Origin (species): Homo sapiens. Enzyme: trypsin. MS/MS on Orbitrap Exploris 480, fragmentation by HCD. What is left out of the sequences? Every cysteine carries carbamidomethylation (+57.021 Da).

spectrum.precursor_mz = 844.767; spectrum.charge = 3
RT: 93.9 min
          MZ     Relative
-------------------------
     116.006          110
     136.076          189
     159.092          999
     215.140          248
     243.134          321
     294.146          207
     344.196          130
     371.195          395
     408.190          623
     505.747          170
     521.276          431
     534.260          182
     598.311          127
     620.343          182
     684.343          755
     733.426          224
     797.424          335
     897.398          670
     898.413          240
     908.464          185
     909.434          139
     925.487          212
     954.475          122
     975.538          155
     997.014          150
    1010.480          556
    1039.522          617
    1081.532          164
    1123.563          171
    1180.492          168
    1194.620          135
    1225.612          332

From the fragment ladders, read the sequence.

Precursor record: m/z 844.767 | charge 3+ | neutral mass 2531.279 Da.

Reading from the C-terminal end, the y series starts at water plus a proton (19.018):
y2 294.146: +275.128 = a gap consistent with F + Q, or K + M(+15.99)
y3 408.190: +114.044 = N
y4 521.276: +113.086 = L/I
y5 684.343: +163.067 = Y
y6 797.424: +113.081 = L/I
y7 925.487: +128.063 = Q
y8 1039.522: +114.035 = N
y9 1225.612: +186.090 = W
Mass difference, last y ion to MH+: 1306.67 = residues left unassigned

Reading from the N-terminal end, the b series starts at a proton (1.007):
b2 243.134: +242.127 = a gap consistent with E + L/I, or K + N
b3 371.195: +128.061 = Q
b4 534.260: +163.065 = Y
b? 897.398: +363.138 = residues left unassigned
b? 1010.480: +113.082 = L/I
b? 1123.563: +113.083 = L/I
b? 1194.620: +71.057 = A

Given the precursor mass, the b ion at 1194.620 and the y ion at 1225.612 break bonds that are 113.06 apart: L/I

So far the sequence reads (242.127 Da)QY(363.138 Da)LLALWNQLYLN(275.128 Da), with masses in place of the unread parts. Any L could be I.

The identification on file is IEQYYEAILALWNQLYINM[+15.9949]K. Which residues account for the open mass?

242.127 Da is IE, whose residues add up to 242.127.
363.138 Da is YEA, whose residues add up to 363.143.
275.128 Da is M[+15.9949]K, whose residues add up to 275.130.
Calculated mass 2531.277 Da; observed 2531.279 Da.

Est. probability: 99%
Peak identities: y2 = 294.146, y3 = 408.190, y4 = 521.276, y5 = 684.343, y6 = 797.424, y7 = 925.487, y8 = 1039.522, y9 = 1225.612, y17++ = 1081.532, b2 = 243.134, b3 = 371.195, b4 = 534.260, b7 = 897.398, b8 = 1010.480, b9 = 1123.563, b10 = 1194.620, y3-CH4SO = 344.196, y5-CH4SO = 620.343, y6-CH4SO = 733.426, y7-NH3 = 908.464, a2 = 215.140, immonium Y = 136.076, immonium W = 159.092